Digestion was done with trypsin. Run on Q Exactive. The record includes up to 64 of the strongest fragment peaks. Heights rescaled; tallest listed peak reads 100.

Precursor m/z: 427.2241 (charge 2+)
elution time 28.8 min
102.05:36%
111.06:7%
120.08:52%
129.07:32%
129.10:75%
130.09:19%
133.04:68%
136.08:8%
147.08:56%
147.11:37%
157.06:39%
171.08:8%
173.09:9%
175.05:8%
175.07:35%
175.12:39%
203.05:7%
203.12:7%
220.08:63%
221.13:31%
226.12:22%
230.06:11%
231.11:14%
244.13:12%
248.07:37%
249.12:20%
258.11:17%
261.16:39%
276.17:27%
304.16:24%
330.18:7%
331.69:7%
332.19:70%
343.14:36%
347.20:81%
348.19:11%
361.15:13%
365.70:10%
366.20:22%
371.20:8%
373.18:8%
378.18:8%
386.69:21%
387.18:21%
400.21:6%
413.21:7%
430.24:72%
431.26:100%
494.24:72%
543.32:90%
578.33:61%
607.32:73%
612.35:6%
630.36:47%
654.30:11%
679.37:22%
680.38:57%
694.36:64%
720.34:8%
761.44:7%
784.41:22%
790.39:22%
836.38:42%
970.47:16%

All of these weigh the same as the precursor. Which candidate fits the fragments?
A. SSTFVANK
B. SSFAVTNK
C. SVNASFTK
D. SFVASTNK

A; SSTFVANK. Looking at matched b and y ions, we get 7 for A, 4 for B, 1 for C and 2 for D.

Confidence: 0.99
Interpreted peaks: imm(F) 120.08, y1-H2O 129.10, y1-NH3 130.09, a2 147.08, y1 147.11, b2-H2O 157.06, b2 175.07, y2-NH3 244.13, b3-H2O 258.11, y2 261.16, y3 332.19, int TFV 348.19, y4 431.26, y5 578.33, y6 679.37